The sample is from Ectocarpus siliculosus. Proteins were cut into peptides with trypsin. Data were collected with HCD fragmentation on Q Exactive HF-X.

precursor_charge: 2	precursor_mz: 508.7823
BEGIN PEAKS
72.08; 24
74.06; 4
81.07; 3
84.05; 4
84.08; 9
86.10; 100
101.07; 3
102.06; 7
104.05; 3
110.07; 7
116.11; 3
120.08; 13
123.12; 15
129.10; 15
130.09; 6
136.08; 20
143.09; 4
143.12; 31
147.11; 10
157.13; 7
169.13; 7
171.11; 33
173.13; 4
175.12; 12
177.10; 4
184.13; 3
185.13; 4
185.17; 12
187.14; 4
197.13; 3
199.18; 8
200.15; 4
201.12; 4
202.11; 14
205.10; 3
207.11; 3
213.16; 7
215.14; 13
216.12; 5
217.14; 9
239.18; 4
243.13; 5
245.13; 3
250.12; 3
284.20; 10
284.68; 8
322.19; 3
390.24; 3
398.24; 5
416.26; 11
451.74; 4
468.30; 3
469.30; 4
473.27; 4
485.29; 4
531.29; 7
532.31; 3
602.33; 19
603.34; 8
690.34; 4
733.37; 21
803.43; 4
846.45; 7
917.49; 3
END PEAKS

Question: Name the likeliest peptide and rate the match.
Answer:
  VAIMADGALR (0.99)

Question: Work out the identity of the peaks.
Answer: 72.08 [immonium V], 86.10 [immonium L/I], 104.05 [immonium M], 143.12 [a2], 157.13 [internal AI-CO], 171.11 [b2], 175.12 [y1], 185.13 [internal AI], 217.14 [internal IM-CO], 245.13 [internal IM], 284.20 [b3], 416.26 [y4], 531.29 [y5], 602.33 [y6], 733.37 [y7], 846.45 [y8], 917.49 [y9]

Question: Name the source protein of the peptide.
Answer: ABC transporter domain-containing protein (Esi_0366_0020, D7FZE9), residues 899 to 908; it is shared, with other genes numbering 2.